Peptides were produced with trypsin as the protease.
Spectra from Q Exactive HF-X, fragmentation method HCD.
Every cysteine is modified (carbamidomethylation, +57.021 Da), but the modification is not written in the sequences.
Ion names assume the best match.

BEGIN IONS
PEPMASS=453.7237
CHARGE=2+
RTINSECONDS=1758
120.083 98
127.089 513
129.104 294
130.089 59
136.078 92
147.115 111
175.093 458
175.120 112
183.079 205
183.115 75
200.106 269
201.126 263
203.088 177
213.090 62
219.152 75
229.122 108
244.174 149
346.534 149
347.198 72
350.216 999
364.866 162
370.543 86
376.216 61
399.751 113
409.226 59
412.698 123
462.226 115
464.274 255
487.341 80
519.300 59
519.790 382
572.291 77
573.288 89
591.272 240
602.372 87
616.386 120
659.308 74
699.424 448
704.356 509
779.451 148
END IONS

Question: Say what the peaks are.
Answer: 147.115 y1; 347.198 y3; 462.226 y4; 591.272 y5; 704.356 y6; 203.088 b2; 129.104 y1-18; 130.089 y1-17; 175.093 a2

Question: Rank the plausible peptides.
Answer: AMIEDAEK
Certainty: 0.99
Lower-ranked matches: none

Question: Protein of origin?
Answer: Cysteine synthase (cysK, A0A2X0PVX8, Brochothrix thermosphacta), residues 50 to 57.

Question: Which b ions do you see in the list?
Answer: b2.

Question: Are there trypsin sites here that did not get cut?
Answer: There are none.